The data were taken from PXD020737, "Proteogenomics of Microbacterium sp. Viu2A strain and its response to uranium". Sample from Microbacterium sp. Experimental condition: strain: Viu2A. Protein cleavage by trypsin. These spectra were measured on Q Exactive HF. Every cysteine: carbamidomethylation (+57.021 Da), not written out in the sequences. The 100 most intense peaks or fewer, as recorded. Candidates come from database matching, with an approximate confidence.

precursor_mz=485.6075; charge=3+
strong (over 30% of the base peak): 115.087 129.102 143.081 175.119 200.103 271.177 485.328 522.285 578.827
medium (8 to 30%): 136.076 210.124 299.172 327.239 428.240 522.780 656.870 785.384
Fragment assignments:
ion	m/z
a2	115.087
y1	175.119
b2	143.081
b3	200.103
y11^2+	578.827
a4	271.177
y10^2+	522.285
y13^2+	656.870
y7-NH3	785.384
b4	299.172
y3-H2O	428.240
First choice: AAGVLGAIGAIDRDR (prob. 0.90)
Modifications: none; Molecular formula: C61H107N21O20; Theoretical neutral mass: 1453.8001 Da; Cleavages seen: 5 of 14; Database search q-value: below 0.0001; Stretches of unproven order: G6-D14